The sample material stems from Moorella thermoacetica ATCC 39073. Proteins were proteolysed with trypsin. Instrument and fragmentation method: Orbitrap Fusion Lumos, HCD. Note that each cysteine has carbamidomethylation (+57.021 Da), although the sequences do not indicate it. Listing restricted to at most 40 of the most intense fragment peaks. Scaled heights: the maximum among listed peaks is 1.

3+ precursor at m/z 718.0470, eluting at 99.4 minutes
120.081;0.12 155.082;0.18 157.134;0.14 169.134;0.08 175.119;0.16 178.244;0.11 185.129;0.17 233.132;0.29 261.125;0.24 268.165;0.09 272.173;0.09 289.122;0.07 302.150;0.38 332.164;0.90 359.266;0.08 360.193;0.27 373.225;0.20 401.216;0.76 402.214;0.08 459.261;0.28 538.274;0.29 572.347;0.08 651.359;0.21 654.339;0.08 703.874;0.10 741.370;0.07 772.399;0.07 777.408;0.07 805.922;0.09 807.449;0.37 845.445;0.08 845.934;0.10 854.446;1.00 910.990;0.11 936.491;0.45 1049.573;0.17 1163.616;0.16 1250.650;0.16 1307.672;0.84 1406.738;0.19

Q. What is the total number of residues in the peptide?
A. Length: 20 residues.

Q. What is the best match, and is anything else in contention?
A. ALM[Oxidation]IPGFVGSNIEGVLHPER - very strong

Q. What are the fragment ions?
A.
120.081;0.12[Imm-F] 155.082;0.18[int. PG] 157.134;0.14[a(2)+] 169.134;0.08[unknown] 175.119;0.16[y(1)+] 178.244;0.11[unknown] 185.129;0.17[b(2)+] 233.132;0.29[unknown] 261.125;0.24[y(4)-NH3++] 268.165;0.09[b(3)-CH4SO+] 272.173;0.09[unknown] 289.122;0.07[unknown] 302.150;0.38[int. PGF] 332.164;0.90[b(3)+] 359.266;0.08[unknown] 360.193;0.27[unknown] 373.225;0.20[unknown] 401.216;0.76[y(3)+] 402.214;0.08[unknown] 459.261;0.28[unknown] 538.274;0.29[y(4)+] 572.347;0.08[unknown] 651.359;0.21[y(5)+] 654.339;0.08[y(12)++] 703.874;0.10[y(13)++] 741.370;0.07[unknown] 772.399;0.07[unknown] 777.408;0.07[y(14)++] 805.922;0.09[y(15)++] 807.449;0.37[y(7)+] 845.445;0.08[unknown] 845.934;0.10[y(16)-NH3++] 854.446;1.00[y(16)++] 910.990;0.11[y(17)++] 936.491;0.45[y(8)+] 1049.573;0.17[y(9)+] 1163.616;0.16[y(10)+] 1250.650;0.16[y(11)+] 1307.672;0.84[y(12)+] 1406.738;0.19[y(13)+]

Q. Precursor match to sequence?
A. theoretical_mz=718.0455; error=+2.1 ppm.

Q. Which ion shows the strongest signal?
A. The ion y(16)++ gives the peak at m/z 854.446; it corresponds to the last 16 residues (PGFVGSNIEGVLHPER), charge 2+.

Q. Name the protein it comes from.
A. Glutamate synthase (NADPH) GltB2 subunit (Moth_1179, Q2RJ96), residues 415 to 434 (shared; other genes: 3).

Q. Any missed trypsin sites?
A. It has none.